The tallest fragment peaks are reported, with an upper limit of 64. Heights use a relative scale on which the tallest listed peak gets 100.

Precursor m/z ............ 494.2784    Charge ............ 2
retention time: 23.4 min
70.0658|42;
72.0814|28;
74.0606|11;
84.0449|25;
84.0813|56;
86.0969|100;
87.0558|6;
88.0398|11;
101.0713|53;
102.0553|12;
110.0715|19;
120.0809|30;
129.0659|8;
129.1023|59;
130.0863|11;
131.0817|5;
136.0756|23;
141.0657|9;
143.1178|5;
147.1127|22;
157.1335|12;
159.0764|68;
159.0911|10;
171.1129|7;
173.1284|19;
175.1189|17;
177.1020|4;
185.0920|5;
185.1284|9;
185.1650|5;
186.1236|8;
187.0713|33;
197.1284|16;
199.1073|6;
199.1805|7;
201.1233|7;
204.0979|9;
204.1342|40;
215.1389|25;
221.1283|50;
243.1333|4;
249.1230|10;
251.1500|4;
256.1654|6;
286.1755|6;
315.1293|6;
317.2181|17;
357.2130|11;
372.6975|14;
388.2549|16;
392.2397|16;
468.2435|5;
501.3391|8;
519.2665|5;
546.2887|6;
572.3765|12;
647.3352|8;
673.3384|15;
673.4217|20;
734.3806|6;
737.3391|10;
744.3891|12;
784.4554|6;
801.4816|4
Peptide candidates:
1. DAQTALAIGK 0.99
Elemental formula: C42H74N12O15; Precursor error: +2.6 ppm; Intensity explained: 56%; Bonds covered: 8 of 9; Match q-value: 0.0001; Protein match: Transcriptional regulator CdaR (Cst_c03590, L7VPA1); Residues: 236-245; Measured neutral mass: 986.542 Da; Order taken from the database: D1-A2
Identified fragments:
70.0658|42 ?;
72.0814|28 ?;
74.0606|11 immonium T;
84.0449|25 immonium Q-17;
84.0813|56 immonium K-17;
86.0969|100 immonium L/I;
87.0558|6 ?;
88.0398|11 a1;
101.0713|53 immonium Q;
102.0553|12 ?;
110.0715|19 ?;
120.0809|30 ?;
129.0659|8 ?;
129.1023|59 y1-18;
130.0863|11 y1-17;
131.0817|5 ?;
136.0756|23 ?;
141.0657|9 ?;
143.1178|5 ?;
147.1127|22 y1;
157.1335|12 ?;
159.0764|68 a2;
159.0911|10 ?;
171.1129|7 ?;
173.1284|19 ?;
175.1189|17 ?;
177.1020|4 ?;
185.0920|5 ?;
185.1284|9 ?;
185.1650|5 ?;
186.1236|8 y2-18;
187.0713|33 b2;
197.1284|16 ?;
199.1073|6 ?;
199.1805|7 ?;
201.1233|7 ?;
204.0979|9 ?;
204.1342|40 y2;
215.1389|25 ?;
221.1283|50 ?;
243.1333|4 ?;
249.1230|10 ?;
251.1500|4 ?;
256.1654|6 ALA internal;
286.1755|6 TAL internal;
315.1293|6 b3;
317.2181|17 y3;
357.2130|11 TALA internal;
372.6975|14 ?;
388.2549|16 y4;
392.2397|16 y8-18^2+;
468.2435|5 ?;
501.3391|8 y5;
519.2665|5 ?;
546.2887|6 ?;
572.3765|12 y6;
647.3352|8 ?;
673.3384|15 ?;
673.4217|20 y7;
734.3806|6 ?;
737.3391|10 ?;
744.3891|12 ?;
784.4554|6 y8-17;
801.4816|4 y8

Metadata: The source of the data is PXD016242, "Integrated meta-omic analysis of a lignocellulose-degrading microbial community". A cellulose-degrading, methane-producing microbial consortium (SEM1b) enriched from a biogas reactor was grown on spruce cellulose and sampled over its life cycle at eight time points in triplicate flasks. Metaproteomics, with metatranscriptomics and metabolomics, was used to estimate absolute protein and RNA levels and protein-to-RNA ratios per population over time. Sample conditions: organism: SEM1b microbial consortium (Ruminiclostridium thermocellum, Coprothermobacter proteolyticus, Methanothermobacter thermautotrophicus and others); material: cells from culture; medium: spruce cellulose medium; time: 23 h. Digestion enzyme: trypsin. The measurements used Q Exactive as the mass spectrometer and HCD for fragmentation.